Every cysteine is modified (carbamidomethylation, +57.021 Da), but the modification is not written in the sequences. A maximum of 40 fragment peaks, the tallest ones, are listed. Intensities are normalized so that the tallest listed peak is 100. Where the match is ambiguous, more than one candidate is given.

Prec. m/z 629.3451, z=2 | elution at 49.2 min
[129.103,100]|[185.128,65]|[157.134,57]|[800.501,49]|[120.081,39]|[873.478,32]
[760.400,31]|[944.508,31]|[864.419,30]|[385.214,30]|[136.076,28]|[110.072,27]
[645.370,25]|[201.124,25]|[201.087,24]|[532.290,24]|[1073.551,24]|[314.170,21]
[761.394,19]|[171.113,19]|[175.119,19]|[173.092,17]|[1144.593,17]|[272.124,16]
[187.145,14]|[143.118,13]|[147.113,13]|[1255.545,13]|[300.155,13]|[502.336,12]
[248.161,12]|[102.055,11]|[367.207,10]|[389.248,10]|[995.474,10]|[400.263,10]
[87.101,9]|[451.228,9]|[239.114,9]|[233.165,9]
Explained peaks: 147.113 (y1 +K), 248.161 (y2 +T), 532.290 (y4 +FH), 645.370 (y5 +I), 760.400 (y6 +D), 944.508 (y8 +AL), 1073.551 (y9 +E), 1144.593 (y10 +A), 185.128 (b2 +IA), 314.170 (b3 +E), 385.214 (b4 +A), 873.478 (b8), 129.103 (y1-H2O), 367.207 (y3-H2O), 157.134 (a2), 173.092 (AE-CO internal), 201.087 (AE internal), 239.114 (HT internal), 272.124 (AEA internal), 300.155 (ALD internal), 102.055 (immonium E), 110.072 (immonium H), 120.081 (immonium F)
Rank 1: IAEALDIFHTK, probability 99%
PTMs: none; Monoisotopic mass: 1256.6765 Da; Bonds covered: 10 of 10; Protein: Fructose-bisphosphate aldolase (FBA1, Q9URB4); Location: 346-356

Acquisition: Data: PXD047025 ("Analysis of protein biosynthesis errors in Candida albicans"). The sample under study is from Candida albicans. Recorded for this sample: strain: T0; genotype: wild type; material: cells; medium: YPD; time: exponential phase (OD 1.0-1.5). Protein cleavage by trypsin. The mass spectrometer was Q Exactive.